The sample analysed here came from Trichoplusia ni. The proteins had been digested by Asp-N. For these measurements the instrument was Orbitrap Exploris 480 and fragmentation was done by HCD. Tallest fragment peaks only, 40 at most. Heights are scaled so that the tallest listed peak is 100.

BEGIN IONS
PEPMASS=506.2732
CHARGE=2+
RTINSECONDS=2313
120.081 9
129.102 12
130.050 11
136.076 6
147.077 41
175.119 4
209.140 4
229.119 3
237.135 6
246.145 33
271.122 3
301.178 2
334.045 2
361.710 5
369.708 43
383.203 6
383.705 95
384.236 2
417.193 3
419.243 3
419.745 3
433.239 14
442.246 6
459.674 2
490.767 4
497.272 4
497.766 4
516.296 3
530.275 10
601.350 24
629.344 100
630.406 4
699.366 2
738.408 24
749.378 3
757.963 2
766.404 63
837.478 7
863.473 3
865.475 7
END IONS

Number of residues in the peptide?
8 residues.

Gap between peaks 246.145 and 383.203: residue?
The separation is 137.058, consistent with histidine (H) at residue mass 137.059.

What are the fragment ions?
- 147.08: y1 +Q
- 246.15: y2 +V
- 383.20: y3 +H
- 417.19: b3 +MRE
- 530.28: b4 +I
- 629.34: b5 +V
- 766.40: b6 +H
- 383.71: b6(2+)
- 865.48: b7 +V
- 433.24: b7(2+)
- 130.05: y1-NH3
- 229.12: y2-NH3
- 863.47: y7-NH3
- 271.12: b2-NH3
- 749.38: b6-NH3
- 601.35: a5
- 738.41: a6
- 837.48: a7
- 497.27: parent-H2O(2+)
- 497.77: parent-NH3(2+)
- 209.14: internal VH-CO
- 237.14: internal VH

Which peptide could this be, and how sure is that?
{"MREIVHVQ": "99%"}